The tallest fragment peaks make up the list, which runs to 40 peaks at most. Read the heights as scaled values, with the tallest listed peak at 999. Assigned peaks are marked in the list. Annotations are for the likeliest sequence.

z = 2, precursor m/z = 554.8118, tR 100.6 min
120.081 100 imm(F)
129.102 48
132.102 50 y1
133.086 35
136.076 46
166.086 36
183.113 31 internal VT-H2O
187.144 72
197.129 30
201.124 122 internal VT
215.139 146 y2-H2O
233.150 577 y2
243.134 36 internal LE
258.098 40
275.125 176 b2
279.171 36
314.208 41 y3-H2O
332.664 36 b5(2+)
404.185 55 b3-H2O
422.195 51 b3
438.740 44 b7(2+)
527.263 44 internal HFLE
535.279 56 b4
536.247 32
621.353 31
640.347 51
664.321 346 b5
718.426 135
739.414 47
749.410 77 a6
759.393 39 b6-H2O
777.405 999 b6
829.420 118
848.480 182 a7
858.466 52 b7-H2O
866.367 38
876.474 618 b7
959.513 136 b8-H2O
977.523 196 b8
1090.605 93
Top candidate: HHFLELVTL
Est. probability: 0.99
Elemental formula: C53H81N13O13; Theoretical neutral mass: 1107.6077 Da; Mass error: +1.2 ppm; Matched intensity: 83%; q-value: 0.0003; From protein: Protein virilizer homolog (VIRMA, Q69YN4); Location: 679-687; Protein's organism: Homo sapiens; Residues the ladder does not order: none

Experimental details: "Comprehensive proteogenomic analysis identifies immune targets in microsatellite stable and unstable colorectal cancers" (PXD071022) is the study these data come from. Species: Homo sapiens. Measurement was carried out with no protease digestion. Source instrument: Orbitrap Ascend.